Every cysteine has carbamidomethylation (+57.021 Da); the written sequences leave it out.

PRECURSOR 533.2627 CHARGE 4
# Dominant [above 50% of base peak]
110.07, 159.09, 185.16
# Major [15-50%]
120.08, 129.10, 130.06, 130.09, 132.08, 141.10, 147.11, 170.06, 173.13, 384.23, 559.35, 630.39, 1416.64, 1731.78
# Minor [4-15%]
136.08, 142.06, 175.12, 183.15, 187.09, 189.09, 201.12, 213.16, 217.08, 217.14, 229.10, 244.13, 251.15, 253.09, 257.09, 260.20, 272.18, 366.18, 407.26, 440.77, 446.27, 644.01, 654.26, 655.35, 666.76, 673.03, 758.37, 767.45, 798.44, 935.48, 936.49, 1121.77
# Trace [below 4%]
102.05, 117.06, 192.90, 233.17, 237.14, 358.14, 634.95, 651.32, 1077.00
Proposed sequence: VLWSEVDDNHHVEYFLK
Posterior probability: 0.99
Modified residues: none
Monoisotopic mass: 2129.0218 Da
Precursor error: -0.1 ppm
Matched intensity: 57%
Cleavages seen: 9 of 16
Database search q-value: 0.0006
Observed mass: 2129.022 Da
Residues whose order the peaks leave open: V1-L2, S4-E5, D8-H11, V12-Y14
Ions assigned: 147.11 y1; 260.20 y2; 407.26 y3; 798.44 y6; 651.32 y10^2; 1416.64 y11; 758.37 y12^2; 1731.78 y14; 213.16 b2; 129.10 y1-H2O; 130.09 y1-NH3; 185.16 a2; 189.09 int SE-CO; 217.08 int SE; 366.18 int HVE; 102.05 imm. E; 110.07 imm. H; 120.08 imm. F; 136.08 imm. Y; 159.09 imm. W

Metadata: Proteolysis was carried out with trypsin. Spectra from Q Exactive. Fragments with a clear isotope pattern were recalculated as singly charged ions.